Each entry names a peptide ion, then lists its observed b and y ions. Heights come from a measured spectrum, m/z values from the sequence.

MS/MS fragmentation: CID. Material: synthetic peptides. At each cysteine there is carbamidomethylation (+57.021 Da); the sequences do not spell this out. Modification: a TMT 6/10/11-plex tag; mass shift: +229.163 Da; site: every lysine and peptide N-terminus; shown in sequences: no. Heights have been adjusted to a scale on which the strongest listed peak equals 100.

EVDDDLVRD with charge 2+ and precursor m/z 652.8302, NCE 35
290.146(3) "y(2)"
359.213(12) "b(1)"
389.214(1) "y(3)"
458.281(8) "b(2)"
473.727(4) "y(8)²⁺"
502.298(89) "y(4)"
573.308(67) "b(3)"
586.311(60) "b(8)²⁺"
617.325(64) "y(5)"
688.335(66) "b(4)"
732.352(51) "y(6)"
803.362(100) "b(5)"
847.379(8) "y(7)"
916.446(26) "b(6)"
946.448(16) "y(8)"
1015.515(15) "b(7)"

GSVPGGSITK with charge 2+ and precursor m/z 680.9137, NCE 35
287.192(4) "b(1)"
374.224(26) "b(2)"
376.276(17) "y(1)"
444.771(4) "y(7)²⁺"
473.292(51) "b(3)"
477.323(11) "y(2)"
494.305(1) "y(8)²⁺"
537.821(2) "y(9)²⁺"
570.345(3) "b(4)"
590.407(4) "y(3)"
627.366(6) "b(5)"
734.461(6) "y(5)"
771.420(5) "b(7)"
791.482(5) "y(6)"
884.504(4) "b(8)"
888.535(100) "y(7)"
985.552(7) "b(9)"
987.604(5) "y(8)"
1074.636(3) "y(9)"

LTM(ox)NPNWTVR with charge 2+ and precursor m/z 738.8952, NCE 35
274.187(15) "y(2)"
343.254(91) "b(1)"
375.235(13) "y(3)"
386.709(2) "y(6)²⁺"
443.730(2) "y(7)²⁺"
444.302(41) "b(2)"
517.248(4) "y(8)²⁺"
561.314(39) "y(4)"
567.772(4) "y(9)²⁺"
591.337(20) "b(3)"
675.357(20) "y(5)"
705.380(100) "b(4)"
772.410(83) "y(6)"
802.433(4) "b(5)"
886.453(48) "y(7)"
916.476(26) "b(6)"
1033.488(28) "y(8)"
1102.555(26) "b(7)"
1134.536(91) "y(9)"
1203.603(17) "b(8)"
1302.671(30) "b(9)"

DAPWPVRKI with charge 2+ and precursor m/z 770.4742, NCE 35
345.197(4) "b(1)"
416.234(2) "b(2)"
421.295(1) "y(5)²⁺"
489.360(1) "y(2)"
514.334(1) "y(6)²⁺"
562.861(3) "y(7)²⁺"
598.379(100) "y(8)²⁺"
699.366(2) "b(4)"
704.927(2) "b(8)²⁺"
841.582(3) "y(5)"
1124.714(5) "y(7)"
1195.751(4) "y(8)"

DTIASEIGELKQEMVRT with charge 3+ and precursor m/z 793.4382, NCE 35
345.197(26) "b(1)"
375.235(6) "y(3)"
446.245(18) "b(2)"
506.276(24) "y(4)"
559.329(21) "b(3)"
560.821(12) "y(7)²⁺"
617.363(68) "y(8)²⁺"
630.366(29) "b(4)"
635.318(9) "y(5)"
681.884(3) "y(9)²⁺"
710.395(26) "y(10)²⁺"
717.398(18) "b(5)"
763.377(15) "y(6)"
766.937(100) "y(11)²⁺"
808.469(38) "b(11)²⁺"
831.458(9) "y(12)²⁺"
846.441(62) "b(6)"
872.498(24) "b(12)²⁺"
874.974(24) "y(13)²⁺"
910.493(44) "y(14)²⁺"
937.020(82) "b(13)²⁺"
959.525(24) "b(7)"
967.035(38) "y(15)²⁺"
1002.540(41) "b(14)²⁺"
1016.546(12) "b(8)"
1017.559(65) "y(16)²⁺"
1052.074(38) "b(15)²⁺"
1120.635(9) "y(7)"
1145.589(26) "b(9)"
1233.719(6) "y(8)"
1258.673(6) "b(10)"
1419.783(12) "y(10)"
1532.867(3) "y(11)"

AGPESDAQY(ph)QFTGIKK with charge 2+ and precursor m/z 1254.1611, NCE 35
358.229(2) "b(2)"
376.276(8) "y(1)"
584.324(26) "b(4)"
671.356(9) "b(5)"
733.534(31) "y(2)"
761.925(3) "y(8)²⁺"
786.383(100) "b(6)"
846.618(11) "y(3)"
857.420(15) "b(7)"
861.473(17) "y(10)²⁺"
903.639(37) "y(4)"
918.987(8) "y(11)²⁺"
962.503(6) "y(12)²⁺"
985.479(17) "b(8)"
1004.687(26) "y(5)"
1027.024(24) "y(13)²⁺"
1066.527(16) "b(15)²⁺"
1075.550(20) "y(14)²⁺"
1104.061(46) "y(15)²⁺"
1151.755(26) "y(6)"
1228.508(13) "b(9)"
1279.814(9) "y(7)"
1356.567(6) "b(10)"
1503.635(15) "b(11)"
1522.844(8) "y(8)"
1604.683(4) "b(12)"
1650.902(2) "y(9)"
1721.939(68) "y(10)"
1774.789(8) "b(14)"
1836.966(2) "y(11)"
1923.998(8) "y(12)"